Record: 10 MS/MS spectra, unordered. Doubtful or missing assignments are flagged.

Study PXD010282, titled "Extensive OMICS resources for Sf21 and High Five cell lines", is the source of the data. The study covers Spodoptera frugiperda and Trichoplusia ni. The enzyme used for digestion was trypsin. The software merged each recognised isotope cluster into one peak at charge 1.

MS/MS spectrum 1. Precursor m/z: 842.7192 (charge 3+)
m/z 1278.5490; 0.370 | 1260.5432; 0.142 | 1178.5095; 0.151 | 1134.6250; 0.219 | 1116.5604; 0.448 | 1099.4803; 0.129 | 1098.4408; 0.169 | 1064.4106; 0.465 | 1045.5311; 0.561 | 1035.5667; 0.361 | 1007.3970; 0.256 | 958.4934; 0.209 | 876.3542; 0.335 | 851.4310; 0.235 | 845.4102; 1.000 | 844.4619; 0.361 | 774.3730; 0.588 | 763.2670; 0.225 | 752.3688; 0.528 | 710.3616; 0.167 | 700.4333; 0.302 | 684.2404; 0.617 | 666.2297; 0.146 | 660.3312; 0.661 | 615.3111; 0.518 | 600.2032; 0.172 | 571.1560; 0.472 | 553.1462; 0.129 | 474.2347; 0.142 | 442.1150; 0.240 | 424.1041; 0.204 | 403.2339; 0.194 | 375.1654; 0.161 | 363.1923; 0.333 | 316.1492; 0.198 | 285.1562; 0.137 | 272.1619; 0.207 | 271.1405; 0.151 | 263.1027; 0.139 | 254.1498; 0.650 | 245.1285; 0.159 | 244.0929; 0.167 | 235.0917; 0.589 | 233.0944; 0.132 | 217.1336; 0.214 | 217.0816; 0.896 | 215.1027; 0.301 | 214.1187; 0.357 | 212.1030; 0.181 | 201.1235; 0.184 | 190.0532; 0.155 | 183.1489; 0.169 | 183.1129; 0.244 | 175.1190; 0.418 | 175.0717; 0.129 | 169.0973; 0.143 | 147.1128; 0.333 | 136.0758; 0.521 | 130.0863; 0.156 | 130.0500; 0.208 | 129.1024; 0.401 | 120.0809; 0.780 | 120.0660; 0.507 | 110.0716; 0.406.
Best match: SEHDMYLMGITMASLANPAETSR with an M+1 precursor - 0.99
Intensity explained: 47% | Precursor neutral mass: 2525.136 Da (M+1 peak) | Residues the ladder does not order: S1-E2, H3-M5, I10-T11, P18-S22
Identified fragments:
110.0716  imm H
136.0758  imm Y
169.0973  int. PA
175.1190  y1
183.1129  int. SL-H2O
201.1235  int. SL
212.1030  int. NP
217.0816  b2
233.0944  int. TM
254.1498  int. GIT-H2O
272.1619  int. GIT
474.2347  y4-H2O
600.2032  b5
660.3312  y6
763.2670  b6
774.3730  y7
845.4102  y8
876.3542  b7
958.4934  y9
1007.3970  b8
1045.5311  y10
1064.4106  b9
1116.5604  y11
1260.5432  b11-H2O
1278.5490  b11

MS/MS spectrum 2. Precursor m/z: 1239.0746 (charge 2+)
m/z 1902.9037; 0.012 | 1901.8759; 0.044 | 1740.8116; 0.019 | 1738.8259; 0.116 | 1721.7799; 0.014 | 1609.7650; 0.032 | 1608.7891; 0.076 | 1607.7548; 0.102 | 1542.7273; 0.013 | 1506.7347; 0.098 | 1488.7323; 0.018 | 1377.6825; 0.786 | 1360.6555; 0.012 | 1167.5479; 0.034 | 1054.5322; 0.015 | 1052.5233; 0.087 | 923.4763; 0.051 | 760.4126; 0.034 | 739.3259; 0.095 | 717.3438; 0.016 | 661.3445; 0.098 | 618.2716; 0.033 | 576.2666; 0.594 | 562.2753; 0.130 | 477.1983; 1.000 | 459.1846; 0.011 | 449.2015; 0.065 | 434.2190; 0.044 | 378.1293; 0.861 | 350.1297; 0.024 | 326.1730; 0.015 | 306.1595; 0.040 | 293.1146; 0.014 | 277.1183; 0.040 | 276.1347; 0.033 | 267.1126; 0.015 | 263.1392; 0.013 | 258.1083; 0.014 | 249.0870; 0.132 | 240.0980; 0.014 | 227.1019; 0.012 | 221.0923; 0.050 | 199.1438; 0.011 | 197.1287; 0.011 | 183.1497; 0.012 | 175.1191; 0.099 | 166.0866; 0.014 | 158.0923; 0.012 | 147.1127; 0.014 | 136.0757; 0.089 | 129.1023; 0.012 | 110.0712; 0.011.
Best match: [Formyl]-GYEVVYMTEPIDEYVVQQMR - 0.90
Precursor error: +2.3 ppm | Intensity explained: 90% | Precursor neutral mass: 2476.135 Da | Residues the ladder does not order: G1-Y2, M7-T8, P10-I11
Identified fragments:
136.0757  imm Y
158.0923  y1-NH3
175.1191  y1
199.1438  int. VV
221.0923  a2
227.1019  int. EP
249.0870  b2
263.1392  int. VY
293.1146  int. YE
306.1595  y2
326.1730  int. PID
378.1293  b3
434.2190  y3
449.2015  a4
459.1846  b4-H2O
477.1983  b4
562.2753  y4
576.2666  b5
661.3445  y5
717.3438  int. PIDEYV
739.3259  b6
760.4126  y6
923.4763  y7
1052.5233  y8
1167.5479  y9
1360.6555  y11-NH3
1377.6825  y11
1506.7347  y12
1721.7799  y14-NH3
1738.8259  y14
1901.8759  y15

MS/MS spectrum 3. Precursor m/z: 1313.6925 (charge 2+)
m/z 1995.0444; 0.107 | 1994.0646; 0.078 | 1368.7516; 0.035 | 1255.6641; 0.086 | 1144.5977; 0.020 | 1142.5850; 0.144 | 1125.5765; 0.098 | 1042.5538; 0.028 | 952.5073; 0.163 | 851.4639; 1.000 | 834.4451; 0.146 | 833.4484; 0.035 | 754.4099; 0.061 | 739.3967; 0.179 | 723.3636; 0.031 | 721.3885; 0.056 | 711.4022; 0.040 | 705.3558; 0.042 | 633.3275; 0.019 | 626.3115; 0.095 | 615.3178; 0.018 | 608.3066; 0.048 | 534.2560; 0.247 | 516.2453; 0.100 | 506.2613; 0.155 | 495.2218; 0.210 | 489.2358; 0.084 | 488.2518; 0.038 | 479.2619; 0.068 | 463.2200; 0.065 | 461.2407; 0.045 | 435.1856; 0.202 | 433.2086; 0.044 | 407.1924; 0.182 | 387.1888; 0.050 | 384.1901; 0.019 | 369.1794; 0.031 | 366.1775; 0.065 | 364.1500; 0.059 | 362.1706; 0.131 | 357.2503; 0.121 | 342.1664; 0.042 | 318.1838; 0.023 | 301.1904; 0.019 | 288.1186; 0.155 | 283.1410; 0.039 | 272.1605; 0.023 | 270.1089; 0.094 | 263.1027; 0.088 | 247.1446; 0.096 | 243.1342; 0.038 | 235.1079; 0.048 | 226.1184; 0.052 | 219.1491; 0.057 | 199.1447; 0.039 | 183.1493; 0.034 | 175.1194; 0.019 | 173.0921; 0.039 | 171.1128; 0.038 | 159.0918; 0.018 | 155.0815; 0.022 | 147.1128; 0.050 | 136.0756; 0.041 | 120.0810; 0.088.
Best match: ATDFVVPGAGTLELIW[Trp->Kynurenin]TPPNGEPIK - 0.90
Precursor error: +0.5 ppm | Intensity explained: 78% | Precursor neutral mass: 2625.370 Da | Residues the ladder does not order: A1-T2, P7-E13, P19-E22, P23-I24
Identified fragments:
120.0810  imm F
147.1128  y1
155.0815  b2-H2O
159.0918  imm W
173.0921  b2
199.1447  int. VV
219.1491  int. FV-CO
226.1184  int. PGA
235.1079  int. DF-CO
243.1342  int. LE
247.1446  int. FV
263.1027  int. DF
270.1089  b3-H2O
272.1605  int. GTL
283.1410  int. PGAG
288.1186  b3
357.2503  y3
362.1706  int. DFV
364.1500  int. TDF
366.1775  int. PPNG
384.1901  int. PGAGT
407.1924  a4
435.1856  b4
461.2407  int. DFVV
463.2200  int. TDFV
495.2218  int. PPNGE
506.2613  a5
516.2453  b5-H2O
534.2560  b5
608.3066  int. PNGEPI
615.3178  b6-H2O
633.3275  b6
754.4099  y7
833.4484  y8-H2O
834.4451  y8-NH3
851.4639  y8
952.5073  y9
1142.5850  y10
1255.6641  y11
1368.7516  y12
1994.0646  y19

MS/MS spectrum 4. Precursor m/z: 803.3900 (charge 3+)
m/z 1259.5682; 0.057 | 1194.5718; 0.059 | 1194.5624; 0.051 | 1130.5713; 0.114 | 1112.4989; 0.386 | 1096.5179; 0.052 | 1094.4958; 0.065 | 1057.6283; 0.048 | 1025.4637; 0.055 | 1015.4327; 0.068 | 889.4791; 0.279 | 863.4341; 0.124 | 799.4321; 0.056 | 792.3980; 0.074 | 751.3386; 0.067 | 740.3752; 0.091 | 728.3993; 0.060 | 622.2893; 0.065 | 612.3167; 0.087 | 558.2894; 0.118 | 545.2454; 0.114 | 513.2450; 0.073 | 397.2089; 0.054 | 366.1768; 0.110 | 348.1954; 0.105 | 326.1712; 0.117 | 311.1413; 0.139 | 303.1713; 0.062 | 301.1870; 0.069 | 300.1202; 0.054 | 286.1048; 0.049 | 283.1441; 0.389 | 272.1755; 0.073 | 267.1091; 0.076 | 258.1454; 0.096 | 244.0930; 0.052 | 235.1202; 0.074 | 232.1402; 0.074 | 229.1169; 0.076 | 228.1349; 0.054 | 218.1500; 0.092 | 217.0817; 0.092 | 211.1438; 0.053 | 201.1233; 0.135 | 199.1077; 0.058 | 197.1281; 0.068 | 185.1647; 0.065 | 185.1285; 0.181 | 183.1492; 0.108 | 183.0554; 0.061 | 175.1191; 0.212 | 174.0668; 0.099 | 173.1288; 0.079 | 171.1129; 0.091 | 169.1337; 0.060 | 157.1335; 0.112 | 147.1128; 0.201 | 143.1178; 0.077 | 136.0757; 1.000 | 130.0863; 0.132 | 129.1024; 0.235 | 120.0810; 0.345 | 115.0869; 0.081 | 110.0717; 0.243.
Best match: EHVFVGATDSAVPC[Carbamidomethyl]TM[Oxidation]MINLAK with an M+1 precursor - 0.45; or EHVFVGATDSAVPC[Carbamidomethyl]TMM[Oxidation]INLAK with an M+1 precursor - 0.40
Protein match: Glutaminyl-peptide cyclotransferase (LOC118264153, A0A9R0CXC6) | Protein's organism: Spodoptera frugiperda | Precursor neutral mass: 2407.148 Da (M+1 peak)
Identified fragments, taking the likeliest candidate:
110.0717  imm H
120.0810  imm F
129.1024  y1-H2O
130.0863  y1-NH3
147.1128  y1
201.1233  y2-NH3
218.1500  y2
228.1349  int. VGA
258.1454  int. SAV
267.1091  b2
326.1712  b6-H2O++
366.1768  b3
513.2450  b4
612.3167  b5
740.3752  b7
1025.4637  b10-H2O
1096.5179  b11-H2O
1130.5713  y10-CH4SO
1194.5718  y10

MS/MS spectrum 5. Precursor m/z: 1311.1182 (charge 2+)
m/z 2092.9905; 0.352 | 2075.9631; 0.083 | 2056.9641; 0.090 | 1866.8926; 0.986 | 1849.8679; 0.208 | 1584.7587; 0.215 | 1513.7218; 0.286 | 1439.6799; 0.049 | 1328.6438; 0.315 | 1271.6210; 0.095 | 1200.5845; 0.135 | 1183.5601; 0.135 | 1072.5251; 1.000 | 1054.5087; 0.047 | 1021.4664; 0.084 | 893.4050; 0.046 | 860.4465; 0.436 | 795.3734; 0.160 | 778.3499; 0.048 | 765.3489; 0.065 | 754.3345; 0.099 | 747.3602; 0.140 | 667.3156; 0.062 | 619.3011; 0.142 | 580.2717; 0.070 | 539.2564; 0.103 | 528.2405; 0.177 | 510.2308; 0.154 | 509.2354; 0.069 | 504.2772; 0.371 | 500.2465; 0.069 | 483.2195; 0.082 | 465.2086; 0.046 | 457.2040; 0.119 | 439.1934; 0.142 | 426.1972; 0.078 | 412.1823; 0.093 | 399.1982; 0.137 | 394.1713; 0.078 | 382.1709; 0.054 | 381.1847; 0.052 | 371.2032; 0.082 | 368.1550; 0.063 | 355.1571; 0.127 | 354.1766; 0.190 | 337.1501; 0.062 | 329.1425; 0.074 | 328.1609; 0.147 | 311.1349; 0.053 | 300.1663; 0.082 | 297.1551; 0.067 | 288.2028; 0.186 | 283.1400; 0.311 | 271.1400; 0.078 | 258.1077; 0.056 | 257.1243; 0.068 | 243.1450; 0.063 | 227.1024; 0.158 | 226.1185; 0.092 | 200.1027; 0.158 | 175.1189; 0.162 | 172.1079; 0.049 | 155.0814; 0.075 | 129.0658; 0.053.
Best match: AGAAGAEPEPGQAGQGAQPDLQDSELR with an M+1 precursor - 0.99
Intensity explained: 85% | Precursor neutral mass: 2620.222 Da (M+1 peak) | Residues the ladder does not order: A1-G2, P8-E9, P10-Q12, G14-Q15, P19-D20, S24-E25
Identified fragments:
129.0658  b2
155.0814  int. PG
172.1079  a3
175.1189  y1
200.1027  b3
226.1185  int. QP
227.1024  int. EP
243.1450  a4
257.1243  int. GQA
258.1077  int. GAE
271.1400  b4
283.1400  int. PGQ
288.2028  y2
297.1551  int. AQP
300.1663  a5
328.1609  b5
329.1425  int. AGAE
354.1766  int. PGQA
371.2032  a6
381.1847  b6-H2O
399.1982  b6
412.1823  int. EPGQ
500.2465  a7
504.2772  y4
509.2354  int. PEPGQ
510.2308  b7-H2O
528.2405  b7
539.2564  int. PGQAGQ
580.2717  int. PEPGQA
619.3011  y5
747.3602  y6
754.3345  b9
860.4465  y7
1054.5087  y9-H2O
1072.5251  y9
1183.5601  y10-NH3
1200.5845  y10
1271.6210  y11
1328.6438  y12
1439.6799  y13-NH3
1513.7218  y14
1584.7587  y15
1849.8679  y18-NH3
1866.8926  y18
2075.9631  y20-NH3
2092.9905  y20

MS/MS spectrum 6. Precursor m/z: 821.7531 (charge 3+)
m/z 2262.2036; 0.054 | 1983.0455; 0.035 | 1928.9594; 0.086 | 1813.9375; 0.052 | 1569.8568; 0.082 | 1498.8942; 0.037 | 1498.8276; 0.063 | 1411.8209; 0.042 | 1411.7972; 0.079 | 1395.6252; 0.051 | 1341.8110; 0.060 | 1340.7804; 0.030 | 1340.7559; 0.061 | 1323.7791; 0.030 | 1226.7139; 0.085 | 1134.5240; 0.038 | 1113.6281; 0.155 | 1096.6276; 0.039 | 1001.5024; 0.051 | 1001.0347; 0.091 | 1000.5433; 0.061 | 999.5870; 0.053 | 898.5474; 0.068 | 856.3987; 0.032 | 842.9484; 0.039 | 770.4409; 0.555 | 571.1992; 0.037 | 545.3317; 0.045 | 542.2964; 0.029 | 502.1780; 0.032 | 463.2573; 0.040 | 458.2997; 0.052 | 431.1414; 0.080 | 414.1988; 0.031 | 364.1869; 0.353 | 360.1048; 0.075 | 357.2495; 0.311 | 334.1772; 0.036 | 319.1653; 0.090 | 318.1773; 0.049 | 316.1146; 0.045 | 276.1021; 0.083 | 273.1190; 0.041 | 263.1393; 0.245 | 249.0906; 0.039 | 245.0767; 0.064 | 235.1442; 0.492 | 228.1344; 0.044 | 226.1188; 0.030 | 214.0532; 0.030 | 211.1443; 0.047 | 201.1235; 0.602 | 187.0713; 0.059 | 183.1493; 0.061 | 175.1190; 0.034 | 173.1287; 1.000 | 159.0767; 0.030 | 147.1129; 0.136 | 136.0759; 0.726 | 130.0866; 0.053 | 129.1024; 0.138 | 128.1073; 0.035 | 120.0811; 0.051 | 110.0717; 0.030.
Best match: TVYVADEDASANLNTKPQSTPIK with an M+1 precursor - 0.99
Intensity explained: 84% | Precursor neutral mass: 2462.237 Da (M+1 peak) | Residues the ladder does not order: T1-V2, P17-Q18, P21-I22
Identified fragments:
129.1024  y1-H2O
130.0866  y1-NH3
136.0759  imm Y
147.1129  y1
159.0767  int. AS
173.1287  a2
183.1493  int. PI-CO
187.0713  int. AD
201.1235  b2
211.1443  int. PI
226.1188  int. PQ
228.1344  int. NL
235.1442  int. VY-CO
245.0767  int. DE
263.1393  int. VY
273.1190  int. SAN
316.1146  int. ADE
334.1772  int. YVA
357.2495  y3
360.1048  int. DED
364.1869  b3
414.1988  int. PQST
431.1414  int. ADED
458.2997  y4
463.2573  b4
545.3317  y5
770.4409  y7
842.9484  y16++
898.5474  y8
999.5870  y9
1113.6281  y10
1226.7139  y11
1340.7559  y12
1411.7972  y13
1498.8276  y14
1569.8568  y15
1813.9375  y17
1928.9594  y18

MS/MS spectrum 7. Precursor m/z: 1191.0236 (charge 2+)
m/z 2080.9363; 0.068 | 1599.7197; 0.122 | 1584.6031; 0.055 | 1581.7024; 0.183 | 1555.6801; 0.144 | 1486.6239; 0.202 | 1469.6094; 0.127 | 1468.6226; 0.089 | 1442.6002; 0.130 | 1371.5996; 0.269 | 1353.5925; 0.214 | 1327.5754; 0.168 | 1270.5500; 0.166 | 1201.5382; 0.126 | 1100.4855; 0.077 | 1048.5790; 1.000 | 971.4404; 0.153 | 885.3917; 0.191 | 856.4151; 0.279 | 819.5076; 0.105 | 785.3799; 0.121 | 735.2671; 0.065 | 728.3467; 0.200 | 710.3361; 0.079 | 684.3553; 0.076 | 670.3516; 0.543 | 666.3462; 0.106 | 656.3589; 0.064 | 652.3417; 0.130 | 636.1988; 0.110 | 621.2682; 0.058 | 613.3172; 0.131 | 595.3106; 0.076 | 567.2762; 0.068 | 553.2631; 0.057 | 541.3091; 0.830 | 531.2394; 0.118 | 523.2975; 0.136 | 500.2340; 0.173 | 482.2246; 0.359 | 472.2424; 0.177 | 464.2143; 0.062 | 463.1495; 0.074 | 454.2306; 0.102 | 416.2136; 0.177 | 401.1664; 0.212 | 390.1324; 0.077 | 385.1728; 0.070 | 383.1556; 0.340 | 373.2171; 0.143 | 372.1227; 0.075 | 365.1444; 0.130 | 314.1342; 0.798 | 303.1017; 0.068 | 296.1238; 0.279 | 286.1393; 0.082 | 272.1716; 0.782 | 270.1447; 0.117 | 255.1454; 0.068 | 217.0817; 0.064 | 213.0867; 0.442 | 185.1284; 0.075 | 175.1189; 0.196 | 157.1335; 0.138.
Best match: ALPDTSVLDTS[Phospho]TEDADEPATPR - 0.95
Precursor error: +0.3 ppm | Intensity explained: 59% | Precursor neutral mass: 2380.033 Da | Residues the ladder does not order: A1-L2, P3-V7, D9-S11, P18-A19
Identified fragments:
157.1335  a2
175.1189  y1
185.1284  b2
213.0867  int. PD
217.0817  int. DT
255.1454  y2-NH3
270.1447  int. PAT
272.1716  y2
296.1238  int. PDT-H2O
314.1342  int. PDT
373.2171  y3
401.1664  int. PDTS
500.2340  int. PDTSV
523.2975  y5-H2O
541.3091  y5
567.2762  b6-H2O
613.3172  int. PDTSVL
652.3417  y6-H2O
656.3589  a7
666.3462  b7-H2O
670.3516  y6
684.3553  b7
785.3799  y7
856.4151  y8
971.4404  y9
1100.4855  y10
1201.5382  y11
1270.5500  y12-H3PO4
1371.5996  y13-H3PO4
1486.6239  y14-H3PO4
1584.6031  y14
1599.7197  y15-H3PO4

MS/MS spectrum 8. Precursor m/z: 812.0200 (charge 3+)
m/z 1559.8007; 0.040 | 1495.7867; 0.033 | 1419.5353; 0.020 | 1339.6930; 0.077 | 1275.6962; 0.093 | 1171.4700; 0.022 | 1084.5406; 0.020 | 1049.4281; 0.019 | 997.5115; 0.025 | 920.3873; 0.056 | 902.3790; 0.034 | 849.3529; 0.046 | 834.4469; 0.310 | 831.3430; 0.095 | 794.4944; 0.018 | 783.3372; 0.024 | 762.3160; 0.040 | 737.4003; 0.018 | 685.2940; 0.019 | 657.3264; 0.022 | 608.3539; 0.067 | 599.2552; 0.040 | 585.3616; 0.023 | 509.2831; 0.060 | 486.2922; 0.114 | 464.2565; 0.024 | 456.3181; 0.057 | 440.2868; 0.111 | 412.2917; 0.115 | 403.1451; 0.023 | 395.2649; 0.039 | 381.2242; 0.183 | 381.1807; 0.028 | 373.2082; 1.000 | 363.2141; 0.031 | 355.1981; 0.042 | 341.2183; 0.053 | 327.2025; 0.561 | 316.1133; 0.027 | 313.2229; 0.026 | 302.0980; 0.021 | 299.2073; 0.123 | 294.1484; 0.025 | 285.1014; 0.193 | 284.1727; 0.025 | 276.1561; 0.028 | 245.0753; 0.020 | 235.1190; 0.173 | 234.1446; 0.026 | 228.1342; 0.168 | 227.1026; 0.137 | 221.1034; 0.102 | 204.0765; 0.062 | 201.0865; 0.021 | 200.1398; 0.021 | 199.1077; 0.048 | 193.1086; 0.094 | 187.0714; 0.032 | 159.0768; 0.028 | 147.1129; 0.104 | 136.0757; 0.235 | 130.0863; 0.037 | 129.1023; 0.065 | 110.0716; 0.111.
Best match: HPSGGYYSAEDADSYPEVGAPHK - 0.90
Precursor error: -5.2 ppm | Intensity explained: 37% | Protein match: Spermatogenesis-associated protein 20 isoform X2 (LOC118264075, A0A9R0CX91) | Protein's organism: Spodoptera frugiperda | Precursor neutral mass: 2433.038 Da | Residues the ladder does not order: H1-P2, S3-Y6, D11-D13, G19-A20
Identified fragments:
110.0716  imm H
129.1023  y1-H2O
130.0863  y1-NH3
136.0757  imm Y
147.1129  y1
228.1342  int. VGA
235.1190  b2
284.1727  y2
302.0980  int. DAD
316.1133  int. AED
363.2141  y3-H2O
381.2242  y3
403.1451  int. SAED
509.2831  y5
599.2552  b6
608.3539  y6
737.4003  y7
762.3160  b7
831.3430  b8-H2O
834.4469  y8
849.3529  b8
902.3790  b9-H2O
920.3873  b9
997.5115  y9
1049.4281  b10
1084.5406  y10
1419.5353  b14-H2O

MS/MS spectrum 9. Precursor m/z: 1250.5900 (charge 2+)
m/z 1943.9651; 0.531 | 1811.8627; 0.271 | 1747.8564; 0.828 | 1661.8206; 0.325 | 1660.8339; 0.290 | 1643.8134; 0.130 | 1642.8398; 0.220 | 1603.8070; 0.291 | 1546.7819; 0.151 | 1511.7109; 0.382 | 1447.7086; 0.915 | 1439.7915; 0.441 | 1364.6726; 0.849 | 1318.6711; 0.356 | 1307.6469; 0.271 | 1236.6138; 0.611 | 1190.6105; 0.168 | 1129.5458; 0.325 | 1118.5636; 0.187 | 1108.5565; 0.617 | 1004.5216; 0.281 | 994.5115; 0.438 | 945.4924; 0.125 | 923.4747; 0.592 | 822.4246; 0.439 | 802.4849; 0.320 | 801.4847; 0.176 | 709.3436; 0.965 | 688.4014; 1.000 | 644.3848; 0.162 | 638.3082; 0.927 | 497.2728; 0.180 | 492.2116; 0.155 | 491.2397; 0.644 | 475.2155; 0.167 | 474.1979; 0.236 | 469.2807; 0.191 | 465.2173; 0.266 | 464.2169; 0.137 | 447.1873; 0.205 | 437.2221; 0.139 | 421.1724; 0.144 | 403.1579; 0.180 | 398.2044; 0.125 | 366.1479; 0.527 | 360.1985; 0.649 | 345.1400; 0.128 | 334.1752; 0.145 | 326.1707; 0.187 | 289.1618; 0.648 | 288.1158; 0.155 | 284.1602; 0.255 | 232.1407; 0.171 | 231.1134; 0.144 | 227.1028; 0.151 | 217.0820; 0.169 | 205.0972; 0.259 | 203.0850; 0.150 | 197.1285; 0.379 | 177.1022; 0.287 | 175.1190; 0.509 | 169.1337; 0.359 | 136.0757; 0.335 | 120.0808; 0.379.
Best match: GFTDAPVSGGVM[Oxidation]GAQNATLAFMAGGR with an M+1 precursor - 0.99
Intensity explained: 68% | Precursor neutral mass: 2499.165 Da (M+1 peak) | Residues the ladder does not order: G1-F2, T3-D4, P6-V7, S8-V11
Identified fragments:
120.0808  imm F
169.1337  int. PV-CO
175.1190  y1
177.1022  a2
197.1285  int. PV
203.0850  int. MA
205.0972  b2
217.0820  int. TD
232.1407  y2
284.1602  int. PVS
289.1618  y3
360.1985  y4
398.2044  int. PVSGG
403.1579  b4-H2O
421.1724  b4
464.2169  a5
474.1979  b5-H2O
491.2397  y5
492.2116  b5
497.2728  int. PVSGGV
638.3082  y6
709.3436  y7
822.4246  y8
923.4747  y9
994.5115  y10
1108.5565  y11
1236.6138  y12
1307.6469  y13
1364.6726  y14
1447.7086  y15-CH4SO
1511.7109  y15
1546.7819  y16-CH4SO
1603.8070  y17-CH4SO
1747.8564  y19-CH4SO
1811.8627  y19
1943.9651  y21-CH4SO

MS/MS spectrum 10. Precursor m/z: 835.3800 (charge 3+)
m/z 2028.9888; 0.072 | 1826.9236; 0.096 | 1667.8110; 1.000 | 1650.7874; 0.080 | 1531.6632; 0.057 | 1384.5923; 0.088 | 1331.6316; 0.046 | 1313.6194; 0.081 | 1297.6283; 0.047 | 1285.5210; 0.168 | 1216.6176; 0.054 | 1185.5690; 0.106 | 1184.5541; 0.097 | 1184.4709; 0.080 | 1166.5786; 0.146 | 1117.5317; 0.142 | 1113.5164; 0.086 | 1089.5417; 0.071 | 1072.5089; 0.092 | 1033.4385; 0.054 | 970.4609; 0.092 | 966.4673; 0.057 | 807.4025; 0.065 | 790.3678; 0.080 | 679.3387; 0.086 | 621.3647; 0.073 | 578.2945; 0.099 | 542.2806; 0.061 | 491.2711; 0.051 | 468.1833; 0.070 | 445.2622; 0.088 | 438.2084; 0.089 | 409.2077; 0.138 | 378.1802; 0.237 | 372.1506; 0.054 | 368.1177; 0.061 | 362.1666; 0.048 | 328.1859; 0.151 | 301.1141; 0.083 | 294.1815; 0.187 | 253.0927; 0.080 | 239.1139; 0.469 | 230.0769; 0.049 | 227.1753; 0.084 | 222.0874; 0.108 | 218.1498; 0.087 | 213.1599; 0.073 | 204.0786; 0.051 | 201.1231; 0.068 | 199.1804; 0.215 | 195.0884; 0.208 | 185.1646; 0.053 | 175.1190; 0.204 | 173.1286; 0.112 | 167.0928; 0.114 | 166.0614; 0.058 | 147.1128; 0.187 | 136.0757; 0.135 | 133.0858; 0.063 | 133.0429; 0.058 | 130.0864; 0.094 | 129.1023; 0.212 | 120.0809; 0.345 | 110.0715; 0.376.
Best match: THNDFGFVDHDVFYQTSIC[Carbamidomethyl]AK with an M+3 precursor - 0.99
Intensity explained: 45% | Precursor neutral mass: 2503.118 Da (M+3 peak) | Residues the ladder does not order: T1-H2, N3-D4, F5-D9, S17-I18
Identified fragments:
110.0715  imm H
120.0809  imm F
129.1023  y1-H2O
130.0864  y1-NH3
133.0429  imm C(cam)
136.0757  imm Y
147.1128  y1
201.1231  y2-NH3
218.1498  y2
230.0769  int. ND
239.1139  b2
253.0927  int. DH
368.1177  int. DHD
378.1802  y3
468.1833  b4
578.2945  y5
679.3387  y6
790.3678  y7-NH3
807.4025  y7
970.4609  y8
1033.4385  b9
1117.5317  y9
1285.5210  b11
1313.6194  y11-H2O
1331.6316  y11
1384.5923  b12
1531.6632  b13